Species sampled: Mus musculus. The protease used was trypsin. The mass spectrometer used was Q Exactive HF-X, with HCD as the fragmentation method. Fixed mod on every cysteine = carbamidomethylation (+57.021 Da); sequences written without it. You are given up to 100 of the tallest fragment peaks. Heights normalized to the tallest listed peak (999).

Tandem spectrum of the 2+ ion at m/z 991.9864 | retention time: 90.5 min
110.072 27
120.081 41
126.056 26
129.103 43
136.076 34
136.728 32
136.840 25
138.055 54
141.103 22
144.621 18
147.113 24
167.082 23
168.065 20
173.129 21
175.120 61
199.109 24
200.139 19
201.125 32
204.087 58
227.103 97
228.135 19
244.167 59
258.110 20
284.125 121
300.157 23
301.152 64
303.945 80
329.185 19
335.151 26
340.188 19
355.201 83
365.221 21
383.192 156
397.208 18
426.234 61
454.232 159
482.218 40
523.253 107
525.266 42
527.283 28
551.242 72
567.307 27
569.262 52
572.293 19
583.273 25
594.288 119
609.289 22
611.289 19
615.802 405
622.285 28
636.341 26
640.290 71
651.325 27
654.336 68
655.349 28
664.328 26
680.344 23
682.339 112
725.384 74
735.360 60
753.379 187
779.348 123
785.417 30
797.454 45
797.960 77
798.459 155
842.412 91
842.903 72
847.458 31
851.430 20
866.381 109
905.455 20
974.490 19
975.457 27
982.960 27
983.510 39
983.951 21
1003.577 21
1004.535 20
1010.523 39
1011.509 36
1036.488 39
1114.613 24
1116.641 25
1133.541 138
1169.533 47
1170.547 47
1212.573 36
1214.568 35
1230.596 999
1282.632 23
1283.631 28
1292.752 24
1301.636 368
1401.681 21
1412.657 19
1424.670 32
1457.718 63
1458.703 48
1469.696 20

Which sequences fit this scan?
ADLPEGVAPPGLSPAEFCR
Confidence in the match: 99%
Other contenders: none in contention

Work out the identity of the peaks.
175.12 y1, 335.15 y2, 482.22 y3, 779.35 y6, 866.38 y7, 1036.49 y9, 1133.54 y10, 1230.60 y11, 615.80 y11++, 1301.64 y12, 651.33 y12++, 1457.72 y14, 842.41 y16++, 300.16 b3, 397.21 b4, 583.27 b6, 682.34 b7, 753.38 b8, 1212.57 y11-H2O, 1283.63 y12-H2O, 664.33 b7-H2O, 735.36 b8-H2O, 725.38 a8, 173.13 int. LS-CO, 199.11 int. PE-CO, 201.13 int. LS, 227.10 int. PE, 228.14 int. GVA, 284.13 int. PEG, 340.19 int. LPE, 365.22 int. VAPP, 383.19 int. PEGV, 454.23 int. PEGVA, 120.08 F immonium